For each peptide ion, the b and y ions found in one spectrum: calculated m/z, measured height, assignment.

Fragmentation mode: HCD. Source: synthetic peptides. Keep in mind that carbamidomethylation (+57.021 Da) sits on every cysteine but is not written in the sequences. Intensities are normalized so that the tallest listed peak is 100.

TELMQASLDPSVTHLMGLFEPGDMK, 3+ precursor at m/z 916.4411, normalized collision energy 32
147.1128	9	y1
231.0975	100	b2
278.1533	31	y2
344.1816	66	b3
393.1802	4	y3
450.2017	3	y4
475.2221	7	b4
497.2391	7	y9++
547.2545	85	y5
603.2807	3	b5
674.3178	5	b6
676.2971	8	y6
687.8309	4	y12++
738.3547	3	y13++
787.8889	2	y14++
823.3655	9	y7
831.4049	2	y15++
879.9313	51	y16++
937.4448	11	y17++
989.4608	2	b9
993.4710	15	y9
993.9868	5	y18++
1036.5132	1	b19++
1037.5028	15	y19++
1073.0214	17	y20++
1124.5115	16	y10
1137.0507	4	y21++
1149.5609	1	b21++
1202.5709	4	y22++
1237.5956	8	y11
1374.6544	7	y12
1475.7021	9	y13
1574.7705	1	y14
1758.8553	7	y16

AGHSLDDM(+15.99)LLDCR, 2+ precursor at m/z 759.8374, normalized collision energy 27
175.1190	8	y1
266.1248	49	b3
335.1496	59	y2
353.1568	30	b4
450.1765	13	y3
466.2408	12	b5
563.2606	10	y4
581.2678	12	b6
695.8081	100	y11++
696.2947	33	b7
724.3188	12	y12++
823.3801	12	y6
938.4070	17	y7
956.4142	6	b9
1053.4340	32	y8
1069.4983	10	b10
1166.5181	33	y9
1184.5253	23	b11
1253.5500	54	y10

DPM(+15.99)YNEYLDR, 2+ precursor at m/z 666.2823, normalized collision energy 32
175.1190	42	y1
213.0870	11	b2
290.1459	21	y2
360.1224	27	b3
403.2299	20	y3
523.1857	6	b4
560.2424	4	y8++
566.2933	34	y4
608.7688	53	y9++
637.2286	3	b5
695.3359	28	y5
766.2712	3	b6
809.3788	73	y6
929.3345	2	b7
972.4421	100	y7
1119.4775	17	y8

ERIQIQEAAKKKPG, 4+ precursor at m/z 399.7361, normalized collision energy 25
173.0921	25	y2
264.1505	8	b4++
286.1510	11	b2
301.1870	5	y3
314.7107	4	y6++
319.5223	4	y9+++
320.6925	1	b5++
350.2292	11	y7++
357.2170	8	y10+++
399.2350	14	b3
399.9032	1	y11+++
414.7505	47	y8++
429.2820	4	y4
478.7798	100	y9++
489.6316	5	y13+++
527.2936	34	b4
535.3218	54	y10++
557.3770	2	y5
599.3511	2	y11++
628.4141	2	y6
640.3777	4	b5
699.4512	4	y7
828.4938	2	y8

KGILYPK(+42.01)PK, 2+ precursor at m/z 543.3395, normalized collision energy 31
147.1128	6	y1
186.1237	10	b2
244.1656	66	y2
299.2078	24	b3
412.2918	23	b4
414.2711	8	y3
421.7604	1	b7++
511.3239	100	y4
575.3552	34	b5
672.4079	3	b6
674.3872	64	y5
787.4713	54	y6
842.5134	41	b7
900.5553	20	y7
939.5662	1	b8
957.5768	86	y8

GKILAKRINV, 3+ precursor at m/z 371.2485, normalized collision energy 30
118.0863	34	y1
186.1237	79	b2
232.1292	6	y2
299.2078	31	b3
315.2083	5	y5++
350.7269	23	y6++
384.2661	20	b7++
407.2689	73	y7++
412.2918	15	b4
440.8082	32	b8++
463.8109	78	y8++
497.8297	18	b9++
501.3144	24	y4
629.4093	38	y5
700.4464	100	y6
813.5305	28	y7